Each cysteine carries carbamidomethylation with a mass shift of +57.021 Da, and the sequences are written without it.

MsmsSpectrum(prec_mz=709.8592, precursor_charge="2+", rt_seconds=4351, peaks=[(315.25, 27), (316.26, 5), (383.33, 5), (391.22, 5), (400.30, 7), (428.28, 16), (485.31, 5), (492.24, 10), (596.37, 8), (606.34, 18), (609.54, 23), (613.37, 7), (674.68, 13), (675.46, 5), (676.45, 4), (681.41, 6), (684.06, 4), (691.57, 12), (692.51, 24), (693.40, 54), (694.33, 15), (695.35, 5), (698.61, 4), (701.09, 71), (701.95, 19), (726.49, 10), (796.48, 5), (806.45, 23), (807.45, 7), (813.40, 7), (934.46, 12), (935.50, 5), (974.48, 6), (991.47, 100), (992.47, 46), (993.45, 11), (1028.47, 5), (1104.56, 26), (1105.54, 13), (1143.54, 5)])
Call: SNLIGQLSNTDEK
P(correct): 0.99
Competing matches: none
Share of listed intensity explained: 82%; Cleavages seen: 10 of 12; Measured neutral mass: 1417.704 Da; Residues the ladder does not order: S1-N2, E12-K13
Fragment matches: 991.47 [y9]; 701.09 [p-H2O^2+]; 693.40 [y6]; 992.47 [y9 iso1]; 315.25 [b3]; 1104.56 [y10]; 806.45 [y7]; 609.54 [y11^2+]; 606.34 [y5]; 428.28 [b4]; 694.33 [y6 iso1]; 1105.54 [y10 iso1]; 934.46 [y8]; 726.49 [b7]; 492.24 [y4]; 596.37 [b6-NH3]; 807.45 [y7 iso1]; 613.37 [b6]; 400.30 [a4]; 813.40 [b8]; 974.48 [y9-NH3]; 1143.54 [b11]; 796.48 [b8-NH3]; 1028.47 [b10]; 935.50 [y8 iso1]; 391.22 [y3]; 485.31 [b5]

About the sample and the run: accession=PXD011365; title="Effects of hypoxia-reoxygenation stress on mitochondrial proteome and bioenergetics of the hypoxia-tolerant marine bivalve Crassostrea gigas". Organism(s): Magallana gigas. Digested with trypsin. Fragmentation mode: CID. Expect fragment mass errors of up to 0.5 m/z.